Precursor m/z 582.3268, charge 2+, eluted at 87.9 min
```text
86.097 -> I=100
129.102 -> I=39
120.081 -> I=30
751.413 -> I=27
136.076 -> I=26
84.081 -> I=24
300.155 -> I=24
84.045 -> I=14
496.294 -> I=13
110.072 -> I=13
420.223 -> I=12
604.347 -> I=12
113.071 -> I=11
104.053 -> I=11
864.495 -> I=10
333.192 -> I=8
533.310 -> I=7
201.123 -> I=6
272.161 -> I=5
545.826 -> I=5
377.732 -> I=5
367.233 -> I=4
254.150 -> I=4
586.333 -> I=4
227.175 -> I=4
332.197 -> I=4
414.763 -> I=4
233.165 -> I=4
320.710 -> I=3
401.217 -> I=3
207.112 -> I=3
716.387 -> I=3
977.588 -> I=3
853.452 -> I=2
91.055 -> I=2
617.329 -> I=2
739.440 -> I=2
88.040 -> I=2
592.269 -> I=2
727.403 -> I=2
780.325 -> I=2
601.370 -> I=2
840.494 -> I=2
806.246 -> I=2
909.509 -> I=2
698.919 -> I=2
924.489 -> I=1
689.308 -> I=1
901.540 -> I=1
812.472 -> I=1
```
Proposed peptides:
#1 ADLLFALSWK - 99%
Molecular formula: C57H86N12O14 | Precursor mass error: +0.3 ppm | Cleavages seen: 7 of 9 | From protein: Tetratricopeptide repeat protein 14 (Ttc14, Q9CSP9) | Organism: Mus musculus | Neutral mass: 1162.639 Da
Interpreted peaks: 86.097 = imm. L/I, 129.102 = y1-H2O, 120.081 = imm. F, 751.413 = y6, 84.081 = imm. K-NH3, 300.155 = b3, 420.223 = y3, 604.347 = y5, 864.495 = y7, 333.192 = y2, 533.310 = y4, 201.123 = internal LS, 272.161 = a3, 586.333 = y5-H2O, 227.175 = internal LL, 332.197 = internal LFA, 977.588 = y8, 88.040 = imm. D

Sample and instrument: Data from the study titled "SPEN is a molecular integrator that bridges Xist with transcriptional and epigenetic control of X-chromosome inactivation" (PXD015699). Species: Mus musculus. Sample details: material: nuclear extract; extract: GFP-trap immunoprecipitate. Protease for the digest: trypsin. Which instrument and fragmentation? Q Exactive HF-X and HCD.